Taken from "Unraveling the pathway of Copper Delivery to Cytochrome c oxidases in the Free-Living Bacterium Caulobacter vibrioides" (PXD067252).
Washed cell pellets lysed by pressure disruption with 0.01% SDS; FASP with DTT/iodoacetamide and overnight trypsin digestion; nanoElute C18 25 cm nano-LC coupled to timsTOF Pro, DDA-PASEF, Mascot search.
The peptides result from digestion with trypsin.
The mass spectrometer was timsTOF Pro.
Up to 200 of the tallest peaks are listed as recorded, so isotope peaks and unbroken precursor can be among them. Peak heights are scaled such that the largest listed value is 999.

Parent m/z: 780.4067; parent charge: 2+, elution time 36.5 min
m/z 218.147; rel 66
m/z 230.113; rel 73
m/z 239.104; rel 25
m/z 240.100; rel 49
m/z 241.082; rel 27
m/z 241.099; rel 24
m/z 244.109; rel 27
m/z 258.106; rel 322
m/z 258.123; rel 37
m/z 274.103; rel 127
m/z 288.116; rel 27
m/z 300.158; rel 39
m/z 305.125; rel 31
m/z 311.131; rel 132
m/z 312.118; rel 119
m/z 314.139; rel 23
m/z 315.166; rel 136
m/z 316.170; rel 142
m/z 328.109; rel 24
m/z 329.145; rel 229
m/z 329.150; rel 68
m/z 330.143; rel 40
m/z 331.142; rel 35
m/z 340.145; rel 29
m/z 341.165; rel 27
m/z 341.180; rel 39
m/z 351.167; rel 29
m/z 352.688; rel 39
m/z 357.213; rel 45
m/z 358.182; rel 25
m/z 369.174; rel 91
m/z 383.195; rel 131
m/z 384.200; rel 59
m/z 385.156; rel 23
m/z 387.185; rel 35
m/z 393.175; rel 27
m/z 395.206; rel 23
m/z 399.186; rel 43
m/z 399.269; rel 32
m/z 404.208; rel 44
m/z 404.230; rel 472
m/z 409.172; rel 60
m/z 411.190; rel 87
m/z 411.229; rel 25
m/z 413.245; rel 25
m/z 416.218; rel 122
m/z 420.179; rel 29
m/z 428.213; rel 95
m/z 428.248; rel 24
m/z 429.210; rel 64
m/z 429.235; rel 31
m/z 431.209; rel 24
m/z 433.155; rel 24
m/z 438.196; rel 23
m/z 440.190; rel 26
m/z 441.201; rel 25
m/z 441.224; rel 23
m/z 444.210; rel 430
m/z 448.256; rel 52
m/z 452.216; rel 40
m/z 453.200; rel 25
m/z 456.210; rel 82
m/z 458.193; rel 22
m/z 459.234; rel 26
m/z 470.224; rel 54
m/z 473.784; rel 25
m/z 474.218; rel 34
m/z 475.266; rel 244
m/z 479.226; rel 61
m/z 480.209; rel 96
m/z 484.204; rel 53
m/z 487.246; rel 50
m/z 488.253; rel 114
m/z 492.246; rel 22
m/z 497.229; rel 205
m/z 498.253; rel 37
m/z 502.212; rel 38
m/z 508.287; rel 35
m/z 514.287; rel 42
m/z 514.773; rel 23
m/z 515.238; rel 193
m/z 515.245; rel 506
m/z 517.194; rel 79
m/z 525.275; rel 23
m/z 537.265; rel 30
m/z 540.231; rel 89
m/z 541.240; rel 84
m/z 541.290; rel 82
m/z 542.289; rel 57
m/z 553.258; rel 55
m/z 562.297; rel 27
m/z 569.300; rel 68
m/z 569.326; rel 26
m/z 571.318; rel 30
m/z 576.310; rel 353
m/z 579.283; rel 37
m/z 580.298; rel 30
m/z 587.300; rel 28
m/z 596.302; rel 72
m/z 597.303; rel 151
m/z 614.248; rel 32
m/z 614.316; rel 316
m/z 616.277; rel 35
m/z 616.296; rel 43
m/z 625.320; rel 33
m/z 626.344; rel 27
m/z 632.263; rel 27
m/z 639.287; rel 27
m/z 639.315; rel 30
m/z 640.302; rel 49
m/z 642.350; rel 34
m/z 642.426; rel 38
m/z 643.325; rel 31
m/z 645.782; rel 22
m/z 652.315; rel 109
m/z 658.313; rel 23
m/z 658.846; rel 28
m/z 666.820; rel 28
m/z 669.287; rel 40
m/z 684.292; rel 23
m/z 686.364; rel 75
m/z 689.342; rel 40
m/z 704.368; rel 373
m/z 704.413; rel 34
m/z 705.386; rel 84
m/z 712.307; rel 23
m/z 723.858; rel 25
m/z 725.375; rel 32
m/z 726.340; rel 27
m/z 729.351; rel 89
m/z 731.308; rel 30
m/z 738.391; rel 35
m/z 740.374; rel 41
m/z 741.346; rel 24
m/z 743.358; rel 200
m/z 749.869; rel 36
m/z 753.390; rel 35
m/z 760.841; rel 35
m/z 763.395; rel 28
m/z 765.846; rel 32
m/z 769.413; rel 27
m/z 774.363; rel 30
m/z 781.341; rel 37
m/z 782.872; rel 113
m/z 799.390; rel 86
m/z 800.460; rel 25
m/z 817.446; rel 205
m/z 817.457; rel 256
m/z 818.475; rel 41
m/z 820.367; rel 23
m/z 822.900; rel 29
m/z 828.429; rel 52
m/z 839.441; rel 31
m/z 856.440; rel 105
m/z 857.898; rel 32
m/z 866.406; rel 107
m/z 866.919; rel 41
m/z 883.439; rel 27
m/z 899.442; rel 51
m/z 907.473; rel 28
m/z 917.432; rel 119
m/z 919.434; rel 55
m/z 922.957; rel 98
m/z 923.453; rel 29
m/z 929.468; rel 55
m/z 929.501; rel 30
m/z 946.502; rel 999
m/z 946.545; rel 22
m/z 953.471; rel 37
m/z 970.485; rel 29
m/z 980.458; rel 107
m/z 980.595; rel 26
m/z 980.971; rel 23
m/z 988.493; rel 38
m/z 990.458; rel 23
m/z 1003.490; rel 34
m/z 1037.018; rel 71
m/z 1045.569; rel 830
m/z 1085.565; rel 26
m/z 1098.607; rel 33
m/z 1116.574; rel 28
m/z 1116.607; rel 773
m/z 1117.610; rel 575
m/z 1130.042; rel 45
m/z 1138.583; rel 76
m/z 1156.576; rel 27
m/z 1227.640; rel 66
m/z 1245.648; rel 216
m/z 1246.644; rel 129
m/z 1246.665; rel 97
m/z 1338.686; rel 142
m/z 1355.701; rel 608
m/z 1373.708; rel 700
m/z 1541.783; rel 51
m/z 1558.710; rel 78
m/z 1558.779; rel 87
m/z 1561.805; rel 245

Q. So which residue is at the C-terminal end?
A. Lysine, written K.

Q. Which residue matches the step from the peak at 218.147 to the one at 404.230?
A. That is a gap of 186.083, so it matches tryptophan (W) (residue mass 186.079).

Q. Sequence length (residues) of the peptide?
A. 14 amino acid residues.

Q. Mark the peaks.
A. 218.147: y2, 230.113: int. QT, 258.123: int. AW, 300.158: int. EAV, 315.166: b3, 329.145: int. QEA, 404.230: y3, 416.218: a4, 428.213: int. VQEA, 444.210: b4, 475.266: y4, 497.229: b5-H2O, 514.287: y9-H2O++, 514.773: y9-NH3++, 515.245: b5, 576.310: y5, 596.302: b6-H2O, 614.316: b6, 686.364: y6-H2O, 704.368: y6, 743.358: b7, 817.457: y7, 856.440: b8, 929.468: y8-NH3, 946.502: y8, 1045.569: y9, 1098.607: y10-H2O, 1116.607: y10, 1117.610: y10 13C, 1138.583: b11-H2O, 1156.576: b11, 1227.640: y11-H2O, 1245.648: y11, 1246.644: y11 13C, 1355.701: y12-H2O, 1373.708: y12

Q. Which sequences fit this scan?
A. SVQEAVELQTAWAK - confident

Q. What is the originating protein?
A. PHB granule-associated protein, phasin2 (CCNA_02242, A0A0H3CBK2), residues 88 to 101.